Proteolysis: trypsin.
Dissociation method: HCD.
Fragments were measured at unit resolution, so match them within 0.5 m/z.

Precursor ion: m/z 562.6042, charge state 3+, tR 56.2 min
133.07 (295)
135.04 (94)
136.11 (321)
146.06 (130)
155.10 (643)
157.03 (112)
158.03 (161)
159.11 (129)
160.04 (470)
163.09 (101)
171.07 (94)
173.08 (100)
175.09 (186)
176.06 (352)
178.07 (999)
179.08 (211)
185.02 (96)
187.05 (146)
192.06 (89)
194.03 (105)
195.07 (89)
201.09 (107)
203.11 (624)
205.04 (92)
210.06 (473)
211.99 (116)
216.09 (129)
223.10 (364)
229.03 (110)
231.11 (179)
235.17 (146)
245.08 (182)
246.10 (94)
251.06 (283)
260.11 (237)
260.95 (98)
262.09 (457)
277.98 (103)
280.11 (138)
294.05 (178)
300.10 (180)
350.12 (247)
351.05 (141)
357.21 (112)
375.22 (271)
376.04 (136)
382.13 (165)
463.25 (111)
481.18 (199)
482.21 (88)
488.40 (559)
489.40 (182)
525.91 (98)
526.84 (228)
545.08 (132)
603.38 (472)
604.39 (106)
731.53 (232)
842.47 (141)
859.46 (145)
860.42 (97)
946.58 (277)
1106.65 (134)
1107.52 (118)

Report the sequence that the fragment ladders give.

Precursor m/z 562.6042, charge 3+, neutral mass 1684.791 Da.

y series read C-terminus first; origin at water plus a proton (19.018):
y1 175.09: +156.07 = R
y2 262.09: +87.00 = S
y3 375.22: +113.13 = L/I
y4 488.40: +113.18 = L/I
y5 603.38: +114.98 = D
y6 731.53: +128.15 = K/Q
y7 859.46: +127.93 = K/Q
y8 946.58: +87.12 = S
y9 1106.65: +160.07 = C(+57.02)
MH+ minus the last y ion: 579.15 = an unassigned stretch

In the b series, reading runs from the N-terminus and begins at a proton (1.007):
b2 231.11: +230.10 = a gap (could be D + D, or E + T, or M + V, in either order)
b4 481.18: +250.07 = a gap (could be H + L/I, or S + Y, in either order)

From b 481.18, y 1106.65 and the neutral mass: 98.98 = V

Result: <gap 230.10><gap 250.07>VC(+57.02)S(K/Q)(K/Q)DLLSR, incomplete where a mass is shown. L is written for L/I.

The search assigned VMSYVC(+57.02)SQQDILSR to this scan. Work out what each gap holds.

VM accounts for the 230.10 gap (calc. 230.109).
SY accounts for the 250.07 gap (calc. 250.095).
Whole peptide: calculated 1684.791 Da, measured 1684.791.

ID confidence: 99%
Matched peaks:
175.09 → y1
262.09 → y2
375.22 → y3
488.40 → y4
603.38 → y5
731.53 → y6
859.46 → y7
946.58 → y8
1106.65 → y9
231.11 → b2
481.18 → b4
157.03 → y1-H2O
300.10 → b3-H2O
463.25 → b4-H2O
203.11 → a2
136.11 → imm(Y)
482.21 → b4 13C
489.40 → y4 13C
604.39 → y5 13C
860.42 → y7 13C
1107.52 → y9 13C